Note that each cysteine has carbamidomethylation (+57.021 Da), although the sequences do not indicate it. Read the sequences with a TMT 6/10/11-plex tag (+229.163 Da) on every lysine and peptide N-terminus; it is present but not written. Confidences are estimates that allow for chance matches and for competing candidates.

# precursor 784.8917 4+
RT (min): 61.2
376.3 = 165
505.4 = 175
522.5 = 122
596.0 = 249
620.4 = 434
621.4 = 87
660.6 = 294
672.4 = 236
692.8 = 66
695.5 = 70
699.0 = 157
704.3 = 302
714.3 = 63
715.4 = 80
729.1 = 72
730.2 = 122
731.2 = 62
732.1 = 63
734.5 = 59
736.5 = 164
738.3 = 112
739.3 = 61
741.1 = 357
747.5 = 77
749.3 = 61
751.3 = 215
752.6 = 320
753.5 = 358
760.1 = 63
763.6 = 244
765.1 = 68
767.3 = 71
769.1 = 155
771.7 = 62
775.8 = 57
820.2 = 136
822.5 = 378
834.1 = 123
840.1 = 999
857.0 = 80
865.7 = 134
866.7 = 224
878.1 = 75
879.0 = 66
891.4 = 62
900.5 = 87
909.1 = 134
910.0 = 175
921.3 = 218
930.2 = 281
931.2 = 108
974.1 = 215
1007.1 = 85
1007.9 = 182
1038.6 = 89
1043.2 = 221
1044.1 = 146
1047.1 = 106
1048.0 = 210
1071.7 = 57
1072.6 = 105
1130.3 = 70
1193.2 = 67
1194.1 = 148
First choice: LQQDSEIM[Oxidation]ESSYKEDQMDEK [fairly high]
Modified residues: oxidation on M8 | Chemical formula: C123[13C]12H217N28[15N]3O49S2 | Calculated mass: 3135.5196 Da | Explained intensity: 32% | Backbone bonds with an ion: 11 of 19 | From protein: GPI-anchor transamidase (PIGK, Q92643) | Residues: 319-338 | Neutral mass: 3135.538 Da | Stretches of unproven order: L1-D4, S5-E6, E9-S10, K13-Q16
Explained peaks: 376.3 [y1]; 505.4 [y2]; 620.4 [y3]; 751.3 [y4]; 741.1 [y8++]; 822.5 [y9++]; 974.1 [y12++]; 699.0 [y13+++]; 736.5 [y14+++]; 714.3 [b4]; 704.3 [b10++]; 747.5 [b11++]; 1194.1 [b16++]; 857.0 [y10-H2O++]; 900.5 [y11-H2O++]; 1038.6 [y13-H2O++]; 738.3 [b11-H2O++]; 621.4 [y3 iso1]

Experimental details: organism=Homo sapiens. Enzyme used for proteolysis: trypsin. Instrument: Orbitrap Fusion, CID. Fragment tolerance: 0.5 m/z.